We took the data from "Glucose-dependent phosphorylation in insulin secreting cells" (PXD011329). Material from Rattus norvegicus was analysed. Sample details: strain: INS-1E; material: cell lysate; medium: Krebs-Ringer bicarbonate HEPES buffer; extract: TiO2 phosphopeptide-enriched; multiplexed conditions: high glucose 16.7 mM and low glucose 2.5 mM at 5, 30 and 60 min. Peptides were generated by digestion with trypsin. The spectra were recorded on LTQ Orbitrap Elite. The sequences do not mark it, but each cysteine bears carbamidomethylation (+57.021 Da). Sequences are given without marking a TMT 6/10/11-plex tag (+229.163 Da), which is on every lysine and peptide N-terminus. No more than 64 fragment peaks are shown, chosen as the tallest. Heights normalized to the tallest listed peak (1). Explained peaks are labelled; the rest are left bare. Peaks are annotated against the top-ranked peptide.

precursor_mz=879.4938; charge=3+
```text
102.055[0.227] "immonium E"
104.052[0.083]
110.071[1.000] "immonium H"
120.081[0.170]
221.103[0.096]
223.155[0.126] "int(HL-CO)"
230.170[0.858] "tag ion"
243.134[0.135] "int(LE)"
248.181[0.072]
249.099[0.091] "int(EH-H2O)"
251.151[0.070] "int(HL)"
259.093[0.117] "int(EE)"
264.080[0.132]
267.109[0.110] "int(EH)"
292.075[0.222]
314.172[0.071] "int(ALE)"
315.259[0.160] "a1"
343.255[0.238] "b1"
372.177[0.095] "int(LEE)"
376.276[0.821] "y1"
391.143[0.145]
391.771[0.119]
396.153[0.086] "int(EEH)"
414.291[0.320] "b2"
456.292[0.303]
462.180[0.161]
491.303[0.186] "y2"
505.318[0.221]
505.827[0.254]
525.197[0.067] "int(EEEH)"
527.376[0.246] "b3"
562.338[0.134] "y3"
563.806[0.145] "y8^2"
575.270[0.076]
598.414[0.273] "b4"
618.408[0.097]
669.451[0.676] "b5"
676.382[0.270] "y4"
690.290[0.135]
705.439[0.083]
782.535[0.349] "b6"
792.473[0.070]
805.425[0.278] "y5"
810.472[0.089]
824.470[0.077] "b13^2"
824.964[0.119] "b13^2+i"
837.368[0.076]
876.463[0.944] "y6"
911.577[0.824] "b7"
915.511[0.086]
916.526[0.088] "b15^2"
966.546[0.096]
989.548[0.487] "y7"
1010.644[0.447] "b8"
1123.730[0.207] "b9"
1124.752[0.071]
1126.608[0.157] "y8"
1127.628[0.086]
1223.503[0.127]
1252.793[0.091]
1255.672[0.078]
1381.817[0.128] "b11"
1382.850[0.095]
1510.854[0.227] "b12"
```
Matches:
* IAIAALEVLEEEHLAENADK (99%)
Modified residues: only the fixed ones; Precursor mass error: +4.6 ppm; Explained intensity: 77%; Cleavages seen: 18 of 19; Protein: Ornithine aminotransferase, mitochondrial (Oat, P04182); Species: Rattus norvegicus; Observed mass: 2635.460 Da; Residues the ladder does not order: none